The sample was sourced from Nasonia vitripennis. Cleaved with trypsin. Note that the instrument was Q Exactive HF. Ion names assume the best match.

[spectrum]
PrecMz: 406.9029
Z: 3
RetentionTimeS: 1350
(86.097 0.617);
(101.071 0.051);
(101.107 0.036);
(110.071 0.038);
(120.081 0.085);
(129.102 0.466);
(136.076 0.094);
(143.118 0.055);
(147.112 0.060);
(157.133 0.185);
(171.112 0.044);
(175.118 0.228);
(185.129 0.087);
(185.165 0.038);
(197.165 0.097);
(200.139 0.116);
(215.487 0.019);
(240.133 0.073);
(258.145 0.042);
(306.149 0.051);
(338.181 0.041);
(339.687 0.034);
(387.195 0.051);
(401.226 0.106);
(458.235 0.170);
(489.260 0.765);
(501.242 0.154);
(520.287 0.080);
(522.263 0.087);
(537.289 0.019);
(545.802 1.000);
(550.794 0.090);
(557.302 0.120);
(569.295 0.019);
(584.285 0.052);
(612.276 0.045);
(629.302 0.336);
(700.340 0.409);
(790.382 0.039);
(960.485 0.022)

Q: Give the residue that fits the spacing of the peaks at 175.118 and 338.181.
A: The gap comes to 163.063. The residue that fits is tyrosine (Y), residue mass 163.063.

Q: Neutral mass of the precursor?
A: The calculation (m/z − 1.00728) × 3 returns 1217.687 Da.

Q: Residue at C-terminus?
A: That is arginine (R).

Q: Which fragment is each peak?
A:
- y1 +R, 175.12
- y2 +Y, 338.18
- y4 +PS, 522.26
- y5^2 +R, 339.69
- y8^2 +GIE, 489.26
- y9^2 +L, 545.80
- y6-17, 790.38
- y8-17, 960.49
- y9-17^2, 537.29
- a1, 101.11
- precursor-17^3, 401.23
- internal LG-28, 143.12
- internal LG, 171.11
- L/I immonium, 86.10
- Y immonium, 136.08

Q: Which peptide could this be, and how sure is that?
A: KLGIERPSYR
Conf.: 99%
Probably mixed in: GSLVAPDR/2 at m/z 407.73, with b3 258.15, y3 387.20, y4 458.24, y5 557.30